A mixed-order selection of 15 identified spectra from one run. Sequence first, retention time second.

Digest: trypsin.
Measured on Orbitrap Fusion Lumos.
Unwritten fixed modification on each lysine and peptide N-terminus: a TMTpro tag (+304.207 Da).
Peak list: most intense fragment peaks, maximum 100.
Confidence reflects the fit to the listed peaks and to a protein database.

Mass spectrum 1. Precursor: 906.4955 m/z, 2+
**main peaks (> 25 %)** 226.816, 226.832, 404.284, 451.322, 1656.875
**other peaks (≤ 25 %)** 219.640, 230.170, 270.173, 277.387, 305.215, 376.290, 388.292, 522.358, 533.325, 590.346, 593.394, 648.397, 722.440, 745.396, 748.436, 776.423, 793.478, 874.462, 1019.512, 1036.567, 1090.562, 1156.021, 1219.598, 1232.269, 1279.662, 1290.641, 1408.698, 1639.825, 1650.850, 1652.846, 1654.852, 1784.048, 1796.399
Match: VEGWENAEAAK
Certainty: secure
Peak annotations:
ion	m/z
y1	451.322
y2	522.358
y3	593.394
y4	722.440
y5	793.478
y7	1036.567
y9	1279.662
y10	1408.698
b1	404.284
b2	533.325
b3	590.346
b4	776.423
b6	1019.512
b7	1090.562
b8	1219.598
b9	1290.641
a1	376.290
a4	748.436
whole tag	305.215
Eluted at 60.7 min

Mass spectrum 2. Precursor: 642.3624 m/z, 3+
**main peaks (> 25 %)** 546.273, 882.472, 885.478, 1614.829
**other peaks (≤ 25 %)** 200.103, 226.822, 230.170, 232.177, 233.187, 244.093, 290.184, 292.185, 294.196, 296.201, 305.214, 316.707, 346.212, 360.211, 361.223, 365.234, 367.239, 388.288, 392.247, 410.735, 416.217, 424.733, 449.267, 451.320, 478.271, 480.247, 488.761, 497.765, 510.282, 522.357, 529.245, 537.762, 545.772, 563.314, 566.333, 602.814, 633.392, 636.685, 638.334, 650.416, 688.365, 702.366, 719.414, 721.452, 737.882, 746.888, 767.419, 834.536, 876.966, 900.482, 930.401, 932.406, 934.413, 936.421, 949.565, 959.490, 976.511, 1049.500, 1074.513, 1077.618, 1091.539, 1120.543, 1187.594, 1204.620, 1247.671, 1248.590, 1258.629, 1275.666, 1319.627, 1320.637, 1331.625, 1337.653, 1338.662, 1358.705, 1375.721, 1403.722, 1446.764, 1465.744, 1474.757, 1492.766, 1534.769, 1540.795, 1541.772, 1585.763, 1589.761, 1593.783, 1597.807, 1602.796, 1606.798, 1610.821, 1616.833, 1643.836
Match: SGNREQDIAQAK
Certainty: secure
Peak annotations:
ion	m/z
y1	451.320
y2	522.357
y3	650.416
y4	721.452
y5	834.536
y6	949.565
y7	1077.618
y11++	767.419
b1	392.247
b2	449.267
b3	563.314
b4	719.414
b4++	360.211
b5++	424.733
b6	976.511
b6++	488.761
b7	1091.539
b7++	546.273
b8	1204.620
b8++	602.814
b9	1275.666
b9++	638.334
b10	1403.722
b10++	702.366
b11	1474.757
b11++	737.882
y3-NH3	633.392
b5-NH3++	416.217
b6-NH3	959.490
b6-NH3++	480.247
b7-NH3	1074.513
b7-NH3++	537.762
b8-NH3	1187.594
b9-NH3	1258.629
a9	1247.671
a10	1375.721
a11	1446.764
precursor-NH3+++	636.685
whole tag	305.214
Eluted at 36.9 min

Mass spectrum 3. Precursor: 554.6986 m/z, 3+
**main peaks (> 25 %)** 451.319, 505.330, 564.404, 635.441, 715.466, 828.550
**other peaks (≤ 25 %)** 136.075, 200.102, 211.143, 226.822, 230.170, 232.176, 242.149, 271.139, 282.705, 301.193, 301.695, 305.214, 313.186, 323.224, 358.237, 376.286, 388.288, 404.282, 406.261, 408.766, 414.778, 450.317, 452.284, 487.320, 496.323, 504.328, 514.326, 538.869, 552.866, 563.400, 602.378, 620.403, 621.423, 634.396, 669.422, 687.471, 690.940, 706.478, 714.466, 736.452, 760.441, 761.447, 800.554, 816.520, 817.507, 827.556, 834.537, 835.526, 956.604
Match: TVPLIQAALK
Certainty: secure
Peak annotations:
ion	m/z
y1	451.319
y2	564.404
y2++	282.705
y3	635.441
y4	706.478
y5	834.537
b1	406.261
b2	505.330
b3	602.378
b4	715.466
b5	828.550
b6	956.604
y5-NH3	817.507
y9-NH3++	620.403
b2-H2O	487.320
a4	687.471
a5	800.554
internal QA	200.102
internal PL	211.143
internal IQ	242.149
internal QAA	271.139
internal IQA	313.186
internal PLIQ	452.284
whole tag	305.214
Eluted at 83.1 min

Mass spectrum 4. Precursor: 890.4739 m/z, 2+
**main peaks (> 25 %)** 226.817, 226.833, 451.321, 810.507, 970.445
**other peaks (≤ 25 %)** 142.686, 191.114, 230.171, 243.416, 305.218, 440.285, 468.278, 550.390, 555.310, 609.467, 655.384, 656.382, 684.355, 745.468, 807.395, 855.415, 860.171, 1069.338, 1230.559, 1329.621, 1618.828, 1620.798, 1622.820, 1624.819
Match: YSEGNDPYVK
Certainty: secure
Peak annotations:
ion	m/z
y1	451.321
y2	550.390
y4	810.507
b1	468.278
b2	555.310
b3	684.355
b5	855.415
b6	970.445
b8	1230.559
b9	1329.621
a1	440.285
Eluted at 51.3 min

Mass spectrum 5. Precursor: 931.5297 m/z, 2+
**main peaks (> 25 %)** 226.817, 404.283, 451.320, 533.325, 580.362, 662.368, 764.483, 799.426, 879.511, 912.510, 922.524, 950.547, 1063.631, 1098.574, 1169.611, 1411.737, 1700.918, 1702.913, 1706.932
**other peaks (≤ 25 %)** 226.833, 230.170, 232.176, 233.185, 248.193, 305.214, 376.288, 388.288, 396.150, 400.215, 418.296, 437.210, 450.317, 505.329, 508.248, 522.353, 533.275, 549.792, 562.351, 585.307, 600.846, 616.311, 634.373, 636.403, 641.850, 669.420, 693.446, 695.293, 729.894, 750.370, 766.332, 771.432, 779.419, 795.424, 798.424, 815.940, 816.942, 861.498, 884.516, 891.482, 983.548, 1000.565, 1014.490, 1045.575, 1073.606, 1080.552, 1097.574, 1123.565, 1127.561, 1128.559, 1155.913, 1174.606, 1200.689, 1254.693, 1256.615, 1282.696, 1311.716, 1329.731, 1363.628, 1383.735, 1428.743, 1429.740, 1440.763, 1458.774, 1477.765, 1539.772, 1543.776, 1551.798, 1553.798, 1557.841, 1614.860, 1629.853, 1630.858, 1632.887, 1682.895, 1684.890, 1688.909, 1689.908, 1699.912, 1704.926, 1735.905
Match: VEEHIADALEK
Certainty: secure
Peak annotations:
ion	m/z
y1	451.320
y2	580.362
y3	693.446
y4	764.483
y5	879.511
y6	950.547
y7	1063.631
y8	1200.689
y8++	600.846
y9	1329.731
y10	1458.774
y10++	729.894
b1	404.283
b2	533.325
b3	662.368
b4	799.426
b5	912.510
b6	983.548
b7	1098.574
b7++	549.792
b8	1169.611
b8++	585.307
b9	1282.696
b9++	641.850
b10	1411.737
y2-H2O	562.351
y5-H2O	861.498
y9-H2O	1311.716
y10-H2O	1440.763
a1	376.288
a2	505.329
a3	634.373
a4	771.432
a5	884.516
a9	1254.693
a10	1383.735
precursor-H2O++	922.524
internal EEH	396.150
whole tag	305.214
Eluted at 65.3 min

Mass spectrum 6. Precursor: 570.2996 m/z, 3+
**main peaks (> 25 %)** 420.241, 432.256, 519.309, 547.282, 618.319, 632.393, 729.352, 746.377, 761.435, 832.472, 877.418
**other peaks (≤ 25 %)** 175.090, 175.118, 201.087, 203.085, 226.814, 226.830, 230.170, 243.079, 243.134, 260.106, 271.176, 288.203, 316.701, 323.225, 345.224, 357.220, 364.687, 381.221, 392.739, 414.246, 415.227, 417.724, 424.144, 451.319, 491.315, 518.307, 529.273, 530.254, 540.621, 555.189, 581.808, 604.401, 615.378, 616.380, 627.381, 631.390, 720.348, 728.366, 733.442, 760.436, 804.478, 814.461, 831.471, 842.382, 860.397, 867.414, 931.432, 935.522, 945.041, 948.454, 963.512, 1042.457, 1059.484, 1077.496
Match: DVLEAMQADSGIR
Certainty: secure
Peak annotations:
ion	m/z
y1	175.118
y2	288.203
y3	345.224
y4	432.256
y5	547.282
y6	618.319
y7	746.377
y8	877.418
y9	948.454
y10	1077.496
b1	420.241
b2	519.309
b3	632.393
b4	761.435
b5	832.472
b6	963.512
y2-NH3	271.176
y4-H2O	414.246
y4-NH3	415.227
y5-H2O	529.273
y5-NH3	530.254
y7-H2O	728.366
y7-NH3	729.352
y7-H2O++	364.687
y8-NH3	860.397
y9-NH3	931.432
y10-H2O	1059.484
b5-H2O	814.461
a2	491.315
a3	604.401
a4	733.442
a5	804.478
a6	935.522
internal AM-CO	175.090
internal EA	201.087
internal AM	203.085
internal LE	243.134
internal MQ	260.106
Eluted at 74.0 min

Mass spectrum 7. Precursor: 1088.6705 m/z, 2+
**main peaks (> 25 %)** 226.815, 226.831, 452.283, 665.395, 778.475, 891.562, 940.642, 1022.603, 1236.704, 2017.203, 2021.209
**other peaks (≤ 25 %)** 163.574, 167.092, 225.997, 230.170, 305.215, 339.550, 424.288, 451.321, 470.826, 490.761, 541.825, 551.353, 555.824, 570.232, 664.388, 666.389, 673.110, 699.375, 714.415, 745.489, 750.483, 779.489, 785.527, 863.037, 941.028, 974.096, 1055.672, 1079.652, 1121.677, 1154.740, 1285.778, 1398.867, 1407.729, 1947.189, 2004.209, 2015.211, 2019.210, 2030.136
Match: FVNILMVDGKK
Certainty: secure
Peak annotations:
ion	m/z
y1	451.321
y3	940.642
y4	1055.672
y5	1154.740
y6	1285.778
y7	1398.867
y10++	863.037
b1	452.283
b2	551.353
b3	665.395
b4	778.475
b5	891.562
b6	1022.603
b7	1121.677
b8	1236.704
a1	424.288
a4	750.483
whole tag	305.215
Eluted at 84.0 min

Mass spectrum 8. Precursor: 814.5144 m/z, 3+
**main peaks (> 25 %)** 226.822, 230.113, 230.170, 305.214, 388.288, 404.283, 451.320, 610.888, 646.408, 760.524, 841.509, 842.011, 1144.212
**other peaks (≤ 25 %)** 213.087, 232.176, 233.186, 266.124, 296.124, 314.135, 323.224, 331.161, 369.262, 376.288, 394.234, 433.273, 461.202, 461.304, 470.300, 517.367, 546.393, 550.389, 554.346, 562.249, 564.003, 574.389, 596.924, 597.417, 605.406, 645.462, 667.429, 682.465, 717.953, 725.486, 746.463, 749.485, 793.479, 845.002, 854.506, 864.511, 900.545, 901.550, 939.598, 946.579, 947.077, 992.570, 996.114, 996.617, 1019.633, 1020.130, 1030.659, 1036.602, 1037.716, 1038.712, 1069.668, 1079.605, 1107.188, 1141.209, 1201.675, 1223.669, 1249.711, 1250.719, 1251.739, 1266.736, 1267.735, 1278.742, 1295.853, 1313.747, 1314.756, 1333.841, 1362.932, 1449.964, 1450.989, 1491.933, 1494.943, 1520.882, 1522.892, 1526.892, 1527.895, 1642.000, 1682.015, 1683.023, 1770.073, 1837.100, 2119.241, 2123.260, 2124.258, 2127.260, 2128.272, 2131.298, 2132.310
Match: VIEFAQSGLKPLVK
Certainty: secure
Peak annotations:
ion	m/z
y1	451.320
y2	550.389
y4	760.524
y7	1362.932
y8	1449.964
y8++	725.486
y13++	1019.633
b1	404.283
b2	517.367
b3	646.408
b4	793.479
b5	864.511
b6	992.570
b7	1079.605
b9	1249.711
b10	1682.015
b10++	841.509
b12++	946.579
b13++	996.114
y3-H2O	645.462
a1	376.288
whole tag	305.214
b10++ 13C	842.011
b12++ 13C	947.077
b13++ 13C	996.617
b9 13C	1250.719
b10 13C	1683.023
Eluted at 84.6 min

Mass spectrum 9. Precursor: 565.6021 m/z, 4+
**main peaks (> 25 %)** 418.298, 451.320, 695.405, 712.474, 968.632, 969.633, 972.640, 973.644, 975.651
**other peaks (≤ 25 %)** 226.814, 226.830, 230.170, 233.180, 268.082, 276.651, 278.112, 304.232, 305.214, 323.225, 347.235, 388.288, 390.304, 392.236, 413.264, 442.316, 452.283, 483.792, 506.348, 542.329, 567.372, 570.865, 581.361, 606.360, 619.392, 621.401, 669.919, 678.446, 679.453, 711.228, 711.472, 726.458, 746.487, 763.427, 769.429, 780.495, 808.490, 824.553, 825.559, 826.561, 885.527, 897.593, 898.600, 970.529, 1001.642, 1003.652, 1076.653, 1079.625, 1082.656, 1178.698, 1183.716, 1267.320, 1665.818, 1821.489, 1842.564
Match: IYNILTPEQKK
Certainty: secure
Peak annotations:
ion	m/z
y1	451.320
y2++	442.316
y3++	506.348
y4++	570.865
y5++	619.392
y5+++	413.264
y6++	669.919
y7++	726.458
b1	418.298
b2	581.361
b3	695.405
b4	808.490
a1	390.304
a4	780.495
whole tag	305.214
Eluted at 73.5 min

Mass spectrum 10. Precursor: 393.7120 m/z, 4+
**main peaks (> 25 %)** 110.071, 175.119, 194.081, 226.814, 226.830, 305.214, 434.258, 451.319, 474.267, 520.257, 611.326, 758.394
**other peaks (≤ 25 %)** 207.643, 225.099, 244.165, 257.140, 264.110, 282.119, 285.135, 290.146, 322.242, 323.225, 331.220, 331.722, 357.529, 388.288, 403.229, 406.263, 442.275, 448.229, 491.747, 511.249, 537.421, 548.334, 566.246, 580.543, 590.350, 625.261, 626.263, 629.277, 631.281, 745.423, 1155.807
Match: EVGSHFHALDR
Certainty: secure
Peak annotations:
ion	m/z
y1	175.119
y2	290.146
y3	403.229
y4	474.267
y5	611.326
y6	758.394
y7++	448.229
y8++	491.747
y9++	520.257
b1	434.258
b3	590.350
y9-H2O++	511.249
a1	406.263
internal SH	225.099
internal HF-CO	257.140
internal GSH-H2O	264.110
internal GSH	282.119
internal HF	285.135
H immonium	110.071
whole tag	305.214
Eluted at 41.6 min

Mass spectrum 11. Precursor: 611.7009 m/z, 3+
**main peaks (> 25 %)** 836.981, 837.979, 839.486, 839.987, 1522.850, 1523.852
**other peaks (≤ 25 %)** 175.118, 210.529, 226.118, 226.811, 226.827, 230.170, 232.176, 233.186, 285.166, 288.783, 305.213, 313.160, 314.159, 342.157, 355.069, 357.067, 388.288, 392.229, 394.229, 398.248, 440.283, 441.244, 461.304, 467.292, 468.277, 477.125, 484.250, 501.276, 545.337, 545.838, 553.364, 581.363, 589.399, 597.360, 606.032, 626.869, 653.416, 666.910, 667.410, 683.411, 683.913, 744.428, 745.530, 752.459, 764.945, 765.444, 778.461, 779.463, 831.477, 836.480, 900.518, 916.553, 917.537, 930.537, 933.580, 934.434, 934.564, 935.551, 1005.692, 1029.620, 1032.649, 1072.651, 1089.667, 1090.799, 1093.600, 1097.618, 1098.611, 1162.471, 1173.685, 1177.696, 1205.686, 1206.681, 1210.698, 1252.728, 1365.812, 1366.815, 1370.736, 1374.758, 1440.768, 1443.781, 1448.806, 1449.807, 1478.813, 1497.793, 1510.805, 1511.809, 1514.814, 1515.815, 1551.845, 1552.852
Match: YLYGVKPGATR
Certainty: secure
Peak annotations:
ion	m/z
y1	175.118
y5	501.276
y6	933.580
y6++	467.292
y7	1032.649
y8	1089.667
y8++	545.337
y9	1252.728
y9++	626.869
y10	1365.812
y10++	683.411
b1	468.277
b2	581.363
b3	744.428
b5	900.518
b6++	666.910
b9++	779.463
y5-NH3	484.250
y6-NH3	916.553
a1	440.283
a2	553.364
whole tag	305.213
y8++ 13C	545.838
b6++ 13C	667.410
y10++ 13C	683.913
y10 13C	1366.815
Eluted at 57.4 min

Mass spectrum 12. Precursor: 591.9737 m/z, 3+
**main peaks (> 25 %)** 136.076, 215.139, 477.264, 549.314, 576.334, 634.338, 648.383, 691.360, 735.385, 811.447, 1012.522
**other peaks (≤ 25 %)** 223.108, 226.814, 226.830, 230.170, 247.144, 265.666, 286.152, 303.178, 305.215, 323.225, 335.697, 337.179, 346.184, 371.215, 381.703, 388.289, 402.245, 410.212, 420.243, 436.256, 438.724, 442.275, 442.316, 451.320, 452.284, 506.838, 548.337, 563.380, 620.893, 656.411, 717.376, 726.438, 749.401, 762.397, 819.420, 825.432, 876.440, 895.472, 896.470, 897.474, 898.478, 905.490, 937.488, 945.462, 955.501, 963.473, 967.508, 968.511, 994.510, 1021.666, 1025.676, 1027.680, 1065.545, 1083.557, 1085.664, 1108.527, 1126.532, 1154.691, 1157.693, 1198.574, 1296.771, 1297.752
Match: DGVDAGGSYVFVQR
Certainty: secure
Peak annotations:
ion	m/z
y2	303.178
y3	402.245
y4	549.314
y5	648.383
y6	811.447
y7	898.478
y8	955.501
y9	1012.522
y10	1083.557
b1	420.243
b2	477.264
b3	576.334
b4	691.360
b5	762.397
b6	819.420
b7	876.440
b8	963.473
b9	1126.532
y2-NH3	286.152
y8-H2O	937.488
y9-H2O	994.510
y10-H2O	1065.545
b8-H2O	945.462
b9-H2O	1108.527
a3	548.337
internal VF	247.144
Y immonium	136.076
whole tag	305.215
Eluted at 60.0 min

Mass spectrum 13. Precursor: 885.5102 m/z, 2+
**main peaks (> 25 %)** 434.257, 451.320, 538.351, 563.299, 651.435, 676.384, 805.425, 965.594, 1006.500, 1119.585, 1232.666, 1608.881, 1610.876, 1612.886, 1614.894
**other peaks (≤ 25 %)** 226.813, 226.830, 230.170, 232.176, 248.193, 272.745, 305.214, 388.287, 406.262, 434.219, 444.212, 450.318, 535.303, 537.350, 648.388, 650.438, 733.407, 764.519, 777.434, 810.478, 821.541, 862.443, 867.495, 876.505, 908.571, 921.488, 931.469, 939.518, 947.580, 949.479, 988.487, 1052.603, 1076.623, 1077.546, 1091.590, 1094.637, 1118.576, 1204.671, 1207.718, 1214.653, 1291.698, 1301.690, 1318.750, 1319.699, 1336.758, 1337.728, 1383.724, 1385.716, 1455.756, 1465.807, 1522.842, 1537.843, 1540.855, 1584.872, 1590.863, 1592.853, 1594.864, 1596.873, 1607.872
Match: EEIEGSGILSK
Certainty: secure
Peak annotations:
ion	m/z
y1	451.320
y2	538.351
y3	651.435
y4	764.519
y5	821.541
y6	908.571
y7	965.594
y8	1094.637
y9	1207.718
y10	1336.758
b1	434.257
b2	563.299
b3	676.384
b4	805.425
b5	862.443
b6	949.479
b7	1006.500
b8	1119.585
b9	1232.666
b10	1319.699
y7-H2O	947.580
y8-H2O	1076.623
y10-H2O	1318.750
b6-H2O	931.469
b7-H2O	988.487
b9-H2O	1214.653
b10-H2O	1301.690
a1	406.262
a2	535.303
a3	648.388
a4	777.434
a6	921.488
a8	1091.590
a9	1204.671
a10	1291.698
precursor-H2O++	876.505
whole tag	305.214
Eluted at 64.6 min

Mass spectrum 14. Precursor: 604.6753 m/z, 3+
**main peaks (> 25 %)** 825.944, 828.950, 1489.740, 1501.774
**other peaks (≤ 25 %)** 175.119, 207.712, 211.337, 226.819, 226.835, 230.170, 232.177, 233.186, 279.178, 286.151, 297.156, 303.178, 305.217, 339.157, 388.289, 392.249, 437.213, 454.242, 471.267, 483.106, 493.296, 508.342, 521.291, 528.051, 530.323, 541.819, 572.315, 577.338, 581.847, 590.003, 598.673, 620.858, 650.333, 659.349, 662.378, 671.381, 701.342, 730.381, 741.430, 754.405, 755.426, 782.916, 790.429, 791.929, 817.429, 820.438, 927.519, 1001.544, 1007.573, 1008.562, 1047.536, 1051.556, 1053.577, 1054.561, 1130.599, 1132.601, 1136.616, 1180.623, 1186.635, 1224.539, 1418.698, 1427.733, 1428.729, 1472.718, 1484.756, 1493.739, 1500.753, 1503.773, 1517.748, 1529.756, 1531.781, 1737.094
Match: SEEKASTPAQR
Certainty: secure
Peak annotations:
ion	m/z
y1	175.119
y2	303.178
y4	471.267
y5	572.315
y6	659.349
y7	730.381
y8++	581.847
b1	392.249
b2	521.291
b3	650.333
b4++	541.819
b5++	577.338
b6++	620.858
b7++	671.381
b9++	755.426
y2-NH3	286.151
y4-NH3	454.242
b7-H2O++	662.378
a2	493.296
precursor-H2O+++	598.673
internal PAQ	297.156
whole tag	305.217
Eluted at 29.8 min

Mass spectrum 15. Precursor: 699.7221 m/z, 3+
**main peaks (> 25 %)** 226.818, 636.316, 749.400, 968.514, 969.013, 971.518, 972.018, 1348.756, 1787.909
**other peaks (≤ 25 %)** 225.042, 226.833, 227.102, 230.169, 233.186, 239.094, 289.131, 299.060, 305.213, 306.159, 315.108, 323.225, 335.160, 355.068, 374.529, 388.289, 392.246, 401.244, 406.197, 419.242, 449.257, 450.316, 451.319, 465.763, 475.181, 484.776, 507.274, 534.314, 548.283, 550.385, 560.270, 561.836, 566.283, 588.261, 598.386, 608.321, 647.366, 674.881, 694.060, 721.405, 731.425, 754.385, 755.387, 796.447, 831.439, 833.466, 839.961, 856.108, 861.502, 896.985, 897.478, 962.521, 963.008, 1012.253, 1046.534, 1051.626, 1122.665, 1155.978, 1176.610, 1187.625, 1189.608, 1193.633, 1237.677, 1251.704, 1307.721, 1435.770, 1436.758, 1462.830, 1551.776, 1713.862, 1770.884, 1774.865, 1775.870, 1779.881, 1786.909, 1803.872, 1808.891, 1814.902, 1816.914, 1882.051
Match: SDEIPEAAKEIMR
Certainty: secure
Peak annotations:
ion	m/z
y2	306.159
y3	419.242
y4	548.283
y6	1051.626
y7	1122.665
y7++	561.836
y8	1251.704
y9	1348.756
y9++	674.881
y10++	731.425
b1	392.246
b2	507.274
b3	636.316
b4	749.400
b7	1046.534
b10++	839.961
y2-NH3	289.131
b10-NH3++	831.439
a3	608.321
a4	721.405
whole tag	305.213
Eluted at 68.7 min